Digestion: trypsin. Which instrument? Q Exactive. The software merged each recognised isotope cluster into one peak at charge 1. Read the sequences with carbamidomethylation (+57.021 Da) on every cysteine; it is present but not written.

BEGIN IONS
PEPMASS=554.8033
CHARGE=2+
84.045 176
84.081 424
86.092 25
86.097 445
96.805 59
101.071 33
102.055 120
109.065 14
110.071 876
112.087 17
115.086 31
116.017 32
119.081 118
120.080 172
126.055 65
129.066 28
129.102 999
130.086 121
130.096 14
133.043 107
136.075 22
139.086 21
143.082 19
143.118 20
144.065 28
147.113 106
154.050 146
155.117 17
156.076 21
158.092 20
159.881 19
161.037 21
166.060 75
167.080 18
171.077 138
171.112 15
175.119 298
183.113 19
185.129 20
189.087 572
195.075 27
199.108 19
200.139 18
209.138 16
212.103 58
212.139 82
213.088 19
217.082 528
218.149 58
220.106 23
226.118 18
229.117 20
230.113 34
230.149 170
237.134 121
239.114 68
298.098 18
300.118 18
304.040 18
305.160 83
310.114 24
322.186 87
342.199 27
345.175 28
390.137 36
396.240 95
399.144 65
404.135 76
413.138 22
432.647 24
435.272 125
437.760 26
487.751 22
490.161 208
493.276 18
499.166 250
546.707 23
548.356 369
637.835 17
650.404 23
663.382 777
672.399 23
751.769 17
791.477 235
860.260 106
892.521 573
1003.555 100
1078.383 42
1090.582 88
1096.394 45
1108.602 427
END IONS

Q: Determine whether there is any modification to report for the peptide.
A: No modifications to list.

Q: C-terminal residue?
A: Arginine, R.

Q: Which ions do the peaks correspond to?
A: 84.045: immonium E-H2O, 84.081: immonium K-NH3, 86.097: immonium L/I, 102.055: immonium E, 112.087: immonium R-NH3, 120.080: immonium F, 158.092: y1-NH3, 175.119: y1, 189.087: a2, 212.139: int(TK-H2O), 217.082: b2, 229.117: int(DL), 230.149: int(TK), 300.118: b3-H2O, 305.160: y2-NH3, 322.186: y2, 342.199: int(DLL), 345.175: int(TKD), 396.240: y6^2, 435.272: y3, 437.760: y7-H2O^2, 548.356: y4, 663.382: y5, 791.477: y6, 892.521: y7, 1003.555: y8-H2O, 1108.602: precursor

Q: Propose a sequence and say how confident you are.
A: SETKDLLFR (0.99)

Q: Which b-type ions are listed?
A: b2.

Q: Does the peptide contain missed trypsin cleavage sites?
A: The chain stayed uncut after K4, which makes 1.

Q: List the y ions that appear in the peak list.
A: y1, y2, y3, y4, y5, y6 and y7.

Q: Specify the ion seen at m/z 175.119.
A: m/z 175.119: y1, the last residue (R), charge 1+.